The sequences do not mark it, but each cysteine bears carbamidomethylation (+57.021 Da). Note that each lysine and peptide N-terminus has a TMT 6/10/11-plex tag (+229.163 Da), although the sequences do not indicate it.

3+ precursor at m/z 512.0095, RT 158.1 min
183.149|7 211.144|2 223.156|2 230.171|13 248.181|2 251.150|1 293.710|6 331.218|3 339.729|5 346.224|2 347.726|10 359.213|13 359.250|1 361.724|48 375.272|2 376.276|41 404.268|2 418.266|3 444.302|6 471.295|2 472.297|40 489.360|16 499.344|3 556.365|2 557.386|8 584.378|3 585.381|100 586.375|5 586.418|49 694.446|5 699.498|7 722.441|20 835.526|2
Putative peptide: ELIHLLPIK, 0.99
Molecular formula: C68[13C]8H130N14[15N]2O16; Calculated monoisotopic mass: 1533.0060 Da; Precursor mass error: +0.4 ppm; Intensity explained: 91%; Bond coverage: 8 of 8; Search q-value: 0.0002; From protein: Nucleolar complex protein 3 homolog (NOC3L, Q8WTT2); Species: Homo sapiens; Precursor neutral mass: 1533.007 Da; Residues whose order the peaks leave open: none
Fragment matches:
183.149  internal-LP-CO
211.144  internal-LP
223.156  internal-IH-CO
230.171  tag ion
251.150  internal-IH
293.710  y3 2+
331.218  a1
359.213  b1
359.250  y1-NH3
361.724  b4 2+
376.276  y1
418.266  b5 2+
444.302  a2
472.297  b2
489.360  y2
557.386  a3
585.381  b3
586.418  y3
694.446  a4
699.498  y4
722.441  b4
835.526  b5

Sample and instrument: The sample under study is from Homo sapiens. Proteogenomic study of lung adenocarcinoma in never-smokers lacking EGFR and ALK alterations, integrating genome, transcriptome and TMT-based proteome and phosphoproteome of tumors and adjacent normal tissue. Tumors were classified into proliferation, immune, angiogenesis and metabolism subgroups with distinct outcomes. Each run is one high-pH fraction of a TMT 10-plex set mixing several patients' samples. Enzyme: trypsin. Setup: Q Exactive, HCD.